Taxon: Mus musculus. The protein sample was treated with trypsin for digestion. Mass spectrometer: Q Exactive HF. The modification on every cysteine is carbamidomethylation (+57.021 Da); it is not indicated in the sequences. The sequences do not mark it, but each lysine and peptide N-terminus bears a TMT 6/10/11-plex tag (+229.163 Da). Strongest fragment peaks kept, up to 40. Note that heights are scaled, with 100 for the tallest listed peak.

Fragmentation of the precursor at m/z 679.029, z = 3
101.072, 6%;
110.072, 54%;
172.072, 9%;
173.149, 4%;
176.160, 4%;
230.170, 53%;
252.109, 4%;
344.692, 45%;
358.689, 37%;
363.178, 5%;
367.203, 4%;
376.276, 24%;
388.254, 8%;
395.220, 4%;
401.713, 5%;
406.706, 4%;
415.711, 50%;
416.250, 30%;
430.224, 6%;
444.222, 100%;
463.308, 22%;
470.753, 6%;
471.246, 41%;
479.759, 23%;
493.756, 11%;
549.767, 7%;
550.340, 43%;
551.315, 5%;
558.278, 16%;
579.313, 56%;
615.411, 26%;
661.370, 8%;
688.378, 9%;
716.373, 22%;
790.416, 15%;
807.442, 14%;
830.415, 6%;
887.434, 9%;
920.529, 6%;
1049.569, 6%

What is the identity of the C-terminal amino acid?
Lysine, K.

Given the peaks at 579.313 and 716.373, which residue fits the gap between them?
The match is histidine (H): gap 137.060, residue mass 137.059.

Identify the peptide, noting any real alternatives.
WYHNGVELQESSK (prob. 0.99)

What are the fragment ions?
mz,ion
376.276,y1+
463.308,y2+
550.340,y3+
807.442,y5+
920.529,y6+
1049.569,y7+
416.250,b1+
579.313,b2+
716.373,b3+
358.689,b3++
830.415,b4+
415.711,b4++
887.434,b5+
444.222,b5++
493.756,b6++
558.278,b7++
661.370,y4-H2O+
790.416,y5-NH3+
395.220,y5-H2O++
406.706,b4-H2O++
549.767,b7-NH3++
388.254,a1+
551.315,a2+
688.378,a3+
172.072,internal-NG
252.109,internal-HN
101.072,immonium Q
110.072,immonium H
230.170,whole tag